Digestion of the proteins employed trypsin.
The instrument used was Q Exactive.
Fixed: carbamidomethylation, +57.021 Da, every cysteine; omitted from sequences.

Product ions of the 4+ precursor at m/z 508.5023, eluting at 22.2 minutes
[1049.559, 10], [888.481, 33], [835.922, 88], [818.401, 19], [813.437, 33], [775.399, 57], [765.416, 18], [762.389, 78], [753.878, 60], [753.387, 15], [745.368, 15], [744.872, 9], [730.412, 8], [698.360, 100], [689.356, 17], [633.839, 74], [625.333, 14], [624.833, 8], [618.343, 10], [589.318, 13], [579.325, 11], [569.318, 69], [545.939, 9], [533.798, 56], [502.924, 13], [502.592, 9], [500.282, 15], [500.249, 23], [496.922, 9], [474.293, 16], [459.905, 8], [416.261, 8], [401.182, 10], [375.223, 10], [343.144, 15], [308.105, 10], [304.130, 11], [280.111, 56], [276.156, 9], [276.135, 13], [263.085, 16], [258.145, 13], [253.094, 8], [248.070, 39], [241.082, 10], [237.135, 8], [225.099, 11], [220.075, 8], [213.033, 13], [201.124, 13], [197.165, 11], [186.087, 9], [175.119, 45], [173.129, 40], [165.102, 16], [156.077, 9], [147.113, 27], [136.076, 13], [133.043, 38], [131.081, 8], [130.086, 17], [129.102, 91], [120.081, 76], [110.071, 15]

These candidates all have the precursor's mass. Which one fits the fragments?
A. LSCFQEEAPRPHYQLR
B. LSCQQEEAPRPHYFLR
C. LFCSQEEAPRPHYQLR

A (LSCFQEEAPRPHYQLR). For the b and y ions, the match counts are 11 for A, 3 for B and 9 for C.

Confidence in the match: 99%
Peak identities: y1 (175.119), y3 (416.261), y4 (579.325), y6 (813.437), y8²⁺ (533.798), y9²⁺ (569.318), y10²⁺ (633.839), y11²⁺ (698.360), y12²⁺ (762.389), y13²⁺ (835.922), b2 (201.124), y8-NH3 (1049.559), y10-H2O²⁺ (624.833), y11-H2O²⁺ (689.356), y12-H2O²⁺ (753.387), y12-NH3²⁺ (753.878), b3-H2O (343.144), a2 (173.129), internal SC-CO (220.075), internal SC (248.070), internal FQ (276.135), internal CF-CO (280.111), internal CF (308.105), immonium H (110.071), immonium F (120.081), immonium C(cam) (133.043), immonium Y (136.076)
Probably co-isolated: KIWDVVEK/2 at m/z 508.79, with y1 (147.113), y2 (276.156), y3 (375.223), y4 (474.293), y5 (589.318), y6 (775.399), y7 (888.481)